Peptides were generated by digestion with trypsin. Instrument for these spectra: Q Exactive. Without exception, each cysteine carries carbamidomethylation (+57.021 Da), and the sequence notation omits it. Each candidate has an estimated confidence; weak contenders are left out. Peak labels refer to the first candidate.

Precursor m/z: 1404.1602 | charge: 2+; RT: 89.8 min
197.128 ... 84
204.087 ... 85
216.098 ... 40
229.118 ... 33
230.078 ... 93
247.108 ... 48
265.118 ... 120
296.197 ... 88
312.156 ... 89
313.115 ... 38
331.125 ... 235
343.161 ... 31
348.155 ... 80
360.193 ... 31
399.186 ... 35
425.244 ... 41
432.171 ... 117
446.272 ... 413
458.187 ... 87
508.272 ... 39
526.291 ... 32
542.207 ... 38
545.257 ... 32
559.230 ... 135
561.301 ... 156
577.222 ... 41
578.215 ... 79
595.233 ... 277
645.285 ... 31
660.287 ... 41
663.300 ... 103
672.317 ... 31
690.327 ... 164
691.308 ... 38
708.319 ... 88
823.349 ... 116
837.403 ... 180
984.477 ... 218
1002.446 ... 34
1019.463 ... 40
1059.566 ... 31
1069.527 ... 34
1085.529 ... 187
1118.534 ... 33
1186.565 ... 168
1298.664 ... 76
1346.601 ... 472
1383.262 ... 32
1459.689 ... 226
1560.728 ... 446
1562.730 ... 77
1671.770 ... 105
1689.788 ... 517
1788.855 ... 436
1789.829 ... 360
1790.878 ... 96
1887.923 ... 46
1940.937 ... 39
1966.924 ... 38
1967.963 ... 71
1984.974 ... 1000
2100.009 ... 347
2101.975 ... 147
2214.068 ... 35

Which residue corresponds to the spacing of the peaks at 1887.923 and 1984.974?
They sit 97.051 apart, and that matches proline (P) (residue mass 97.053).

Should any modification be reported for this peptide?
No modifications to list.

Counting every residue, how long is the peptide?
24 amino acid residues.

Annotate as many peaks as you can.
446.27,y4
561.30,y5 +D
837.40,y7 +FE
984.48,y8 +F
1085.53,y9 +T
1186.57,y10 +T
1346.60,y11 +C
1459.69,y12 +L
1560.73,y13 +T
1689.79,y14 +E
1788.86,y15 +V
1887.92,y16 +V
1984.97,y17 +P
2100.01,y18 +D
265.12,b2 +YT
595.23,b5 +TND
708.32,b6 +I
823.35,b7 +D
1019.46,b9 +PV
1118.53,b10 +V
1671.77,y14-H2O
1966.92,y17-H2O
1967.96,y17-NH3
247.11,b2-H2O
348.16,b3-H2O
577.22,b5-H2O
578.22,b5-NH3
1002.45,b9-NH3
197.13,internal-PV
216.10,internal-TN
229.12,internal-DI
230.08,internal-ND
296.20,internal-PVV
312.16,internal-DPV
313.12,internal-TND-H2O
331.13,internal-TND
343.16,internal-NDI
432.17,internal-TTND
458.19,internal-NDID
526.29,internal-PVVET

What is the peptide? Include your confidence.
YTTNDIDPVVETLCTTFFEDTAVR 0.99

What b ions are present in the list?
b2, b5, b6, b7, b9 and b10.

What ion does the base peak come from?
For m/z 1984.974, the assignment is y17: the last 17 residues (PVVETLCTTFFEDTAVR), charge 1+.

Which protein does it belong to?
EGF-like domain-containing protein (DPMN_003895, A0A9D4MP67), residues 1585 to 1608.